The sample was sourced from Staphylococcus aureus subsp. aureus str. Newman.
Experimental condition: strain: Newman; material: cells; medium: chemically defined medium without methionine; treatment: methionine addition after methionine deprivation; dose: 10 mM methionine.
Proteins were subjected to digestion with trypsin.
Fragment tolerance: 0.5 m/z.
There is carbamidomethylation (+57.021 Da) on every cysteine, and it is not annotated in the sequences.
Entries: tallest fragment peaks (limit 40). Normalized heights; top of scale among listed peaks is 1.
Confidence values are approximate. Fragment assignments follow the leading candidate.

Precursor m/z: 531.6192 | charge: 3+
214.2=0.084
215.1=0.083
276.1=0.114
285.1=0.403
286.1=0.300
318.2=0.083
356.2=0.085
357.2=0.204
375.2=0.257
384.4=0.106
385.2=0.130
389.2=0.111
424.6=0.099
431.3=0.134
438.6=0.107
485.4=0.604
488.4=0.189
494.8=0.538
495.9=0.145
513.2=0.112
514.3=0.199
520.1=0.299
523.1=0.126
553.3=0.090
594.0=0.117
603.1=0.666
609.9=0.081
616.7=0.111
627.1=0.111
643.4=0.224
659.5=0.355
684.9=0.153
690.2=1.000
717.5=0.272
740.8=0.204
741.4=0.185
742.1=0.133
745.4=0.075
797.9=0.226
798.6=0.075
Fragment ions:
ion	m/z
b2	276.1
y3	375.2
b3	389.2
b7(2+)	438.6
y4	488.4
b9(2+)	553.3
y10(2+)	603.1
b10(2+)	609.9
y11(2+)	659.5
y6	717.5
Matches:
1) FKIPENFNDLSLR 99%
Mods: none; Mass error: -0.0 ppm; Cleavages seen: 5 of 12; Measured neutral mass: 1591.836 Da